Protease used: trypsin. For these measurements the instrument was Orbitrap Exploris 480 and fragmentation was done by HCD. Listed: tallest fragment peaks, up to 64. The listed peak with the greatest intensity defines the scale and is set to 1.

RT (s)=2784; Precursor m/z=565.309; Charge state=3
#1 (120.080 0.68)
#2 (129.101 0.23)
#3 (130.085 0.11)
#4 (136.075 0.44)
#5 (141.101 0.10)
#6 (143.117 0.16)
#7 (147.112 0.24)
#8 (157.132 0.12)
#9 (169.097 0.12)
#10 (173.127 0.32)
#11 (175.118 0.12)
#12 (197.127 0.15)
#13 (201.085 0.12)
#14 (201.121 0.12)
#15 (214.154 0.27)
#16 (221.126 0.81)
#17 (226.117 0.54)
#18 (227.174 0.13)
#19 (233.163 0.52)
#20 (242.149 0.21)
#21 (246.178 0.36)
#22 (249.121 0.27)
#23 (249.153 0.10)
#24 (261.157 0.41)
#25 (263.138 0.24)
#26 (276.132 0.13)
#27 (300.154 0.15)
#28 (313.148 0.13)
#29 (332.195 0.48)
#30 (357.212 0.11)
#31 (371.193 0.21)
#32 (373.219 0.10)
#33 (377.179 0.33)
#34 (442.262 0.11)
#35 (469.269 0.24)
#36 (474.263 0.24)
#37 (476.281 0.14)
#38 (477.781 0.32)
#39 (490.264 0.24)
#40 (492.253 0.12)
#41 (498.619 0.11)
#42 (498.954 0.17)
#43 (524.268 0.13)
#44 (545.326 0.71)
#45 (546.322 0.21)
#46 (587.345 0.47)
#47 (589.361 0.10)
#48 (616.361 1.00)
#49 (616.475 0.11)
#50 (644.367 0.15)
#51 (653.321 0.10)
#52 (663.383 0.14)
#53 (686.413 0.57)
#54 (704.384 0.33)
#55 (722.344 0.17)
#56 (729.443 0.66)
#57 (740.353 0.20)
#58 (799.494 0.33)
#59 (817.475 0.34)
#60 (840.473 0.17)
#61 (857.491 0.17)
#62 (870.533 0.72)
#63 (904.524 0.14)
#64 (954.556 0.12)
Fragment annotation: 120.080 imm F | 129.101 y1-H2O | 130.085 y1-NH3 | 136.075 imm Y | 147.112 y1 | 214.154 int QL-CO | 221.126 a2 | 226.117 int PQ | 242.149 int QL | 246.178 y2 | 249.121 b2 | 276.132 int FQ | 300.154 int GIE | 313.148 int SPQ | 357.212 y3-H2O | 377.179 b3 | 469.269 y9-NH3++ | 477.781 y9++ | 490.264 b4 | 545.326 y5 | 616.361 y6 | 653.321 b5 | 722.344 b6-H2O | 729.443 y7 | 740.353 b6 | 840.473 y8-NH3 | 857.491 y8 | 954.556 y9
Call: TFQLYSPQIAGIEVK
Certainty: very strong, 99%
Mods: none
Theoretical neutral mass: 1692.9087 Da
Share of listed intensity explained: 53%
Residues whose order the peaks leave open: T1-F2, G11-E13